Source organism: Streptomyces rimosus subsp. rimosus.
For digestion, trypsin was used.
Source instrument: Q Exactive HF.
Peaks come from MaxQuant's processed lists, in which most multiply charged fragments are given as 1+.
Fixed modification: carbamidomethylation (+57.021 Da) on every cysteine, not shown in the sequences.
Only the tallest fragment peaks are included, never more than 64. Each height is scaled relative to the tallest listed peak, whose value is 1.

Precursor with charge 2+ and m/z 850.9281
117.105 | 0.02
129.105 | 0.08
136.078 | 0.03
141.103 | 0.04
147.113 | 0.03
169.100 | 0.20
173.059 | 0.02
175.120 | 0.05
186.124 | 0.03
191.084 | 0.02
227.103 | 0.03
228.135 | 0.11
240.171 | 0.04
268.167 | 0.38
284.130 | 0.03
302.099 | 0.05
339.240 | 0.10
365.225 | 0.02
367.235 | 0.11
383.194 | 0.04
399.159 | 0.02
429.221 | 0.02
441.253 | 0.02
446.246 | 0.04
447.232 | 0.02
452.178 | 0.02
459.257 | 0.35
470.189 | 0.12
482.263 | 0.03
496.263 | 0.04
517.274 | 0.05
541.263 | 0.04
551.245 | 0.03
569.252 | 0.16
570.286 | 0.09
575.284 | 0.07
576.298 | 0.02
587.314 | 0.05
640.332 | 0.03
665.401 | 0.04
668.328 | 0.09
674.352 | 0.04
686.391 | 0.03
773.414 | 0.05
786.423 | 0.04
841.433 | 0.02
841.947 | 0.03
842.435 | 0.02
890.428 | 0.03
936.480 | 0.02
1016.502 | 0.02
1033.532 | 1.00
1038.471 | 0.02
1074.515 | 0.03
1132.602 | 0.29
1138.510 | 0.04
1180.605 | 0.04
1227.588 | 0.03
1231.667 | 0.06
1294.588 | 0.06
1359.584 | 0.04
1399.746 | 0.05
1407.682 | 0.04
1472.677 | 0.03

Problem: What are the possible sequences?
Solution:
* DGEPAVVPYSVQPSAGK (prob. 0.99)

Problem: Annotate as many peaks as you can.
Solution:
ion	m/z
immonium Y	136.078
y1	147.113
b2	173.059
y2-H2O	186.124
int(EP)	227.103
int(VQ)	228.135
int(PAV)	268.167
b3	302.099
int(PAVV)	367.235
y5-H2O	441.253
b5-H2O	452.178
y5	459.257
b5	470.189
y10²⁺	517.274
a6	541.263
b6-H2O	551.245
b6	569.252
y6-NH3	570.286
int(PYSVQ)	575.284
y6	587.314
a7	640.332
b7	668.328
y7	686.391
y8	773.414
y9	936.480
y10-NH3	1016.502
y10	1033.532
y11	1132.602
y12	1231.667
y14	1399.746

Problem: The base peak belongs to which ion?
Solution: m/z: 1033.532 | Ion: y10 | Description: the last 10 residues (PYSVQPSAGK), charge 1+